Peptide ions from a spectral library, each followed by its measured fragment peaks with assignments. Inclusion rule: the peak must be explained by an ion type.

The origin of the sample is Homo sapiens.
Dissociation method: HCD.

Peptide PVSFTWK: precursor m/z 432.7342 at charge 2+
• x 120.080 y 4 ann immonium F
• x 129.102 y 10 ann y(1)-H2O
• x 130.086 y 10 ann y(1)-NH3
• x 147.113 y 12 ann y(1)
• x 159.091 y 21 ann immonium W
• x 169.133 y 98 ann a(2)
• x 187.106 y 1 ann internal VS
• x 197.128 y 24 ann b(2)
• x 207.112 y 2 ann internal SF-CO
• x 235.107 y 6 ann internal SF
• x 260.139 y 6 ann internal TW-CO
• x 266.149 y 2 ann b(3)-H2O
• x 284.160 y 6 ann b(3)
• x 288.133 y 6 ann internal TW
• x 315.180 y 3 ann y(2)-H2O
• x 316.165 y 5 ann y(2)-NH3
• x 318.144 y 6 ann internal SFT-H2O
• x 333.192 y 31 ann y(2)
• x 336.155 y 13 ann internal SFT
• x 416.228 y 2 ann y(3)-H2O
• x 423.727 y 4 ann precursor-H2O²⁺
• x 514.265 y 5 ann b(5)-H2O
• x 581.306 y 8 ann y(4)
• x 650.331 y 5 ann y(5)-H2O
• x 668.339 y 100 ann y(5)
• x 749.395 y 4 ann y(6)-H2O
• x 767.406 y 46 ann y(6)
ID confidence: secure

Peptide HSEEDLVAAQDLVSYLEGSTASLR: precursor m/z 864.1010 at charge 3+
• x 110.073 y 6 ann immonium H
• x 136.077 y 21 ann immonium Y
• x 173.130 y 5 ann internal SL-CO
• x 175.121 y 28 ann y(1)
• x 185.167 y 19 ann internal LV-CO
• x 200.105 y 9 ann internal AQ
• x 201.125 y 10 ann internal SL
• x 213.162 y 30 ann internal LV
• x 215.141 y 6 ann internal LE-CO
• x 223.110 y 10 ann internal SY-CO
• x 229.120 y 5 ann internal DL
• x 243.136 y 5 ann internal LE
• x 244.095 y 24 ann internal QD
• x 251.105 y 8 ann internal SY
• x 271.142 y 5 ann internal AAQ
• x 288.206 y 16 ann y(2)
• x 315.133 y 22 ann internal AQD
• x 357.180 y 5 ann internal QDL
• x 375.239 y 42 ann y(3)
• x 386.170 y 25 ann internal AAQD
• x 405.689 y 12 ann b(7)²⁺
• x 441.208 y 17 ann b(8)²⁺
• x 446.277 y 31 ann y(4)
• x 476.727 y 8 ann b(9)²⁺
• x 547.326 y 24 ann y(5)
• x 580.203 y 7 ann b(5)-H2O
• x 598.212 y 6 ann b(5)
• x 634.358 y 28 ann y(6)
• x 673.375 y 7 ann y(7)-H2O
• x 691.380 y 100 ann y(7)
• x 711.301 y 30 ann b(6)
• x 792.359 y 10 ann b(7)-H2O
• x 802.412 y 9 ann y(8)-H2O
• x 810.370 y 60 ann b(7)
• x 820.424 y 54 ann y(8)
• x 881.409 y 41 ann b(8)
• x 933.510 y 31 ann y(9)
• x 952.445 y 23 ann b(9)
• x 1080.500 y 6 ann b(10)
• x 1096.576 y 14 ann y(10)
• x 1183.610 y 23 ann y(11)
• x 1195.534 y 23 ann b(11)
• x 1282.673 y 6 ann y(12)
• x 1308.624 y 6 ann b(12)
ID confidence: secure

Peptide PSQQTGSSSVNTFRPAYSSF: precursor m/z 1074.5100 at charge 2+
• x 136.078 y 9 ann immonium Y
• x 185.095 y 6 ann b(2)
• x 216.101 y 18 ann internal SQ
• x 257.128 y 10 ann internal QQ
• x 295.144 y 49 ann b(3)-H2O
• x 313.155 y 38 ann b(3)
• x 344.163 y 5 ann internal SQQ
• x 413.221 y 7 ann a(4)
• x 423.201 y 4 ann b(4)-H2O
• x 424.188 y 6 ann b(4)-NH3
• x 441.216 y 58 ann b(4)
• x 524.254 y 33 ann b(5)-H2O
• x 542.264 y 26 ann b(5)
• x 668.315 y 5 ann b(7)-H2O
• x 669.299 y 8 ann b(7)-NH3
• x 671.313 y 49 ann y(6)
• x 686.319 y 8 ann b(7)
• x 823.404 y 9 ann b(16)²⁺
• x 827.416 y 53 ann y(7)
• x 896.437 y 7 ann b(17)-NH3²⁺
• x 904.945 y 26 ann b(17)²⁺
• x 973.473 y 18 ann y(18)-H2O²⁺
• x 974.487 y 37 ann y(8)
• x 982.471 y 9 ann y(18)²⁺
• x 991.977 y 15 ann b(19)²⁺
• x 1016.989 y 8 ann y(19)-H2O²⁺
• x 1065.520 y 54 ann precursor-H2O²⁺
• x 1066.014 y 100 ann precursor-NH3²⁺
• x 1189.579 y 83 ann y(10)
• x 1288.648 y 34 ann y(11)
• x 1375.684 y 50 ann y(12)
• x 1460.705 y 6 ann b(14)-NH3
• x 1462.723 y 44 ann y(13)
• x 1477.736 y 42 ann b(14)
• x 1549.740 y 22 ann y(14)
• x 1606.781 y 62 ann y(15)
• x 1707.832 y 46 ann y(16)
• x 1835.892 y 8 ann y(17)
ID confidence: secure

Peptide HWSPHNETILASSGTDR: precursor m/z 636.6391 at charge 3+
• x 159.092 y 16 ann immonium W
• x 175.119 y 55 ann y(1)
• x 226.082 y 10 ann internal NE-H2O
• x 235.119 y 9 ann internal PH
• x 244.094 y 8 ann internal NE
• x 296.150 y 26 ann a(2)
• x 323.148 y 42 ann b(5)²⁺
• x 324.145 y 35 ann b(2)
• x 380.170 y 42 ann b(6)²⁺
• x 411.178 y 15 ann b(3)
• x 444.691 y 69 ann b(7)²⁺
• x 448.217 y 11 ann y(4)
• x 486.209 y 89 ann b(8)-H2O²⁺
• x 495.215 y 82 ann b(8)²⁺
• x 508.230 y 12 ann b(4)
• x 535.248 y 19 ann y(5)
• x 542.751 y 16 ann b(9)-H2O²⁺
• x 605.255 y 8 ann y(6)-NH3
• x 622.278 y 66 ann y(6)
• x 645.288 y 14 ann b(5)
• x 693.317 y 100 ann y(7)
• x 700.846 y 10 ann y(13)²⁺
• x 806.401 y 88 ann y(8)
• x 919.487 y 33 ann y(9)
• x 1020.529 y 35 ann y(10)
• x 1263.625 y 12 ann y(12)
ID confidence: secure

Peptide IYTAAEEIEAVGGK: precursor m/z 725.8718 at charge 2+
• x 129.102 y 13 ann y(1)-H2O
• x 136.075 y 100 ann immonium Y
• x 145.097 y 12 ann internal TA-CO
• x 147.112 y 14 ann y(1)
• x 155.081 y 6 ann internal TA-H2O
• x 173.091 y 18 ann internal TA
• x 187.107 y 15 ann y(2)-NH3
• x 201.086 y 10 ann internal AE
• x 204.134 y 9 ann y(2)
• x 215.139 y 6 ann internal EI-CO
• x 237.123 y 9 ann internal YT-CO
• x 243.133 y 7 ann internal EI
• x 244.129 y 12 ann y(3)-NH3
• x 247.107 y 8 ann internal YT-H2O
• x 249.159 y 91 ann a(2)
• x 261.155 y 42 ann y(3)
• x 265.118 y 11 ann internal YT
• x 277.154 y 39 ann b(2)
• x 318.144 y 13 ann internal YTA-H2O
• x 330.129 y 12 ann internal AEE
• x 336.154 y 5 ann internal YTA
• x 360.190 y 19 ann b(3)-H2O
• x 360.223 y 28 ann y(4)
• x 372.175 y 6 ann internal EEI
• x 373.172 y 7 ann internal TAAE
• x 378.202 y 17 ann b(3)
• x 401.165 y 8 ann internal AAEE
• x 407.192 y 7 ann internal YTAA
• x 431.227 y 6 ann b(4)-H2O
• x 431.260 y 31 ann y(5)
• x 443.212 y 7 ann internal AEEI
• x 560.303 y 29 ann y(6)
• x 660.323 y 5 ann y(13)-H2O²⁺
• x 673.386 y 19 ann y(7)
• x 802.429 y 23 ann y(8)
• x 913.464 y 5 ann y(9)-H2O
• x 931.472 y 34 ann y(9)
• x 1002.508 y 35 ann y(10)
• x 1073.544 y 29 ann y(11)
• x 1174.591 y 38 ann y(12)
ID confidence: secure